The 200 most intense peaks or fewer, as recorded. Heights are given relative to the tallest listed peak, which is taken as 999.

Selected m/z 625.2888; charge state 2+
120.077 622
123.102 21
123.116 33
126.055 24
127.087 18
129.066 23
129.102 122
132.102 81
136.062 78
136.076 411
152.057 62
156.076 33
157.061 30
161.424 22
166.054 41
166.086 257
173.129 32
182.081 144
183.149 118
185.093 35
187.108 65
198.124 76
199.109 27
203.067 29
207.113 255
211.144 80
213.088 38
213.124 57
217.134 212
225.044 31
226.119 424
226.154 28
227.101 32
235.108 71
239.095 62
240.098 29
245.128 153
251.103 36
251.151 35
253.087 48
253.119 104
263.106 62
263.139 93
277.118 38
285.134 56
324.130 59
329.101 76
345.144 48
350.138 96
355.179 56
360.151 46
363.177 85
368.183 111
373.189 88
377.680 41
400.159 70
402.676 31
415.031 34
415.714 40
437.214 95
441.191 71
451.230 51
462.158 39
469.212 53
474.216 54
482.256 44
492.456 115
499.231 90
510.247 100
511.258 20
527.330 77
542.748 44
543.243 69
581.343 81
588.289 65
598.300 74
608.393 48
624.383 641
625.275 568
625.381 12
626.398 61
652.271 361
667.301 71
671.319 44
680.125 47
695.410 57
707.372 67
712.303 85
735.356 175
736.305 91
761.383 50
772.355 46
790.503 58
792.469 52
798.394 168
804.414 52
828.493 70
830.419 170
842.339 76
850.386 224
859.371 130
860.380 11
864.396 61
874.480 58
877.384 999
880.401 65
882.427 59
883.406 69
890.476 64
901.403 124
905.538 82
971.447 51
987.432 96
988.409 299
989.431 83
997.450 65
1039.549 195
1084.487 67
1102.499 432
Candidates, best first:
1) FPQPQHFDSF (confidence 99%)
Chemical formula: C60H76N14O16
Monoisotopic mass: 1248.5564 Da
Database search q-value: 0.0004
Order taken from the database: P4-Q5
Peak labels:
877.384,y7
625.275,internal PQHFD
1102.499,y9
652.271,y5
988.409,y8-NH3
166.086,y1
217.134,a2
735.356,b6
245.128,b2
859.371,y7-H2O
368.183,b6^2
253.119,y2
510.247,internal PQHF
987.432,y8-H2O
350.138,y3-H2O
499.231,b8^2
373.189,b3
363.177,internal PQH
712.303,internal PQHFDS
598.300,b5
235.108,y2-H2O
400.159,internal HFD
543.243,y9-NH3^2
1084.487,b9
997.450,b8
588.289,internal PQPQH
882.427,b7
355.179,b3-H2O
451.230,internal PQPQ
542.748,b9^2
860.380,y7-H2O+i

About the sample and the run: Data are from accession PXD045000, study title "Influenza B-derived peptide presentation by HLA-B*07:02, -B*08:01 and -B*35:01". Species of origin: Homo sapiens. Experimental condition: strain: C1R.B*35:01; material: B-lymphoblastoid cells; genotype: transfected with HLA-B*35:01; treatment: uninfected; extract: HLA class I peptides immunopurified with W6/32 antibody; fraction: pool 2. No protease digestion was performed before the peptides were measured. For these measurements the instrument was Q Exactive.